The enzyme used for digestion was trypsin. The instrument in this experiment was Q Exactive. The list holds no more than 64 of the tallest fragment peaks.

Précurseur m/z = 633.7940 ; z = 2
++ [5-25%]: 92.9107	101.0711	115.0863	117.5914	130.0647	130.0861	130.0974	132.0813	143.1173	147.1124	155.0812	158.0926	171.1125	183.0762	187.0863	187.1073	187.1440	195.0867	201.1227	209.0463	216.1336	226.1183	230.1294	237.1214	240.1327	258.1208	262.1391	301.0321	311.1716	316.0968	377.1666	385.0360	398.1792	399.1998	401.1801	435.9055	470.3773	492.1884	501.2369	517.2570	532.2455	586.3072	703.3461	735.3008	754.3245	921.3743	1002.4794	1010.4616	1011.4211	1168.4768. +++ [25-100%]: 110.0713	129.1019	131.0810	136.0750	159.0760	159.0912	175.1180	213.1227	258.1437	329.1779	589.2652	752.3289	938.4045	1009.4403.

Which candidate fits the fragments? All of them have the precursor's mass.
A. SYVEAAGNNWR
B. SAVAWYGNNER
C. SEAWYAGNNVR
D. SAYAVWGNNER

B fits best. Matched b and y ions stand at 1 for A, 9 for B, 1 for C and 4 for D.

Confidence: almost certain, 99%
Ions assigned:
131.0810 a2
136.0750 imm Y
143.1173 int. AV-CO
158.0926 y1-NH3
159.0760 b2
159.0912 imm W
171.1125 int. AV
175.1180 y1
230.1294 int. AW-CO
240.1327 b3-H2O
258.1208 int. AW
258.1437 b3
311.1716 b4-H2O
329.1779 b4
401.1801 y3-NH3
532.2455 y4
589.2652 y5
735.3008 y6-NH3
752.3289 y6
921.3743 y7-NH3
938.4045 y7
1009.4403 y8